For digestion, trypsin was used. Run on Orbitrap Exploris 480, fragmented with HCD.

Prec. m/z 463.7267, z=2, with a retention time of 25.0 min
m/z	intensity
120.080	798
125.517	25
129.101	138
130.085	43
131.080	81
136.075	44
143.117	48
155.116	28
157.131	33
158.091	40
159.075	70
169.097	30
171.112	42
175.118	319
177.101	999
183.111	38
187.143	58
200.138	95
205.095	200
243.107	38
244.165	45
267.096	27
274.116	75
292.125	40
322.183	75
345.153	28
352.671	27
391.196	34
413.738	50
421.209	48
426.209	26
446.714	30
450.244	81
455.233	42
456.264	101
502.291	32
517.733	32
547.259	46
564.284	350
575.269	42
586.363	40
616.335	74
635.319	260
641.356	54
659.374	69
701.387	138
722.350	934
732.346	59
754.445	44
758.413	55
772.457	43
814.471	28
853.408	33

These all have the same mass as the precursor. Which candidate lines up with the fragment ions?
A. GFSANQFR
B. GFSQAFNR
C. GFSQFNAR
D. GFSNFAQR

Final answer: A, GFSANQFR.

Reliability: almost certain, 99%
Peaks accounted for:
* 120.080 = immonium F
* 131.080 = int(SA-CO)
* 158.091 = y1-NH3
* 159.075 = int(SA)
* 175.118 = y1
* 177.101 = a2
* 205.095 = b2
* 243.107 = int(NQ)
* 274.116 = b3-H2O
* 292.125 = b3
* 322.183 = y2
* 345.153 = b4-H2O
* 352.671 = y6-H2O++
* 426.209 = y7-H2O++
* 450.244 = y3
* 547.259 = y4-NH3
* 564.284 = y4
* 635.319 = y5
* 722.350 = y6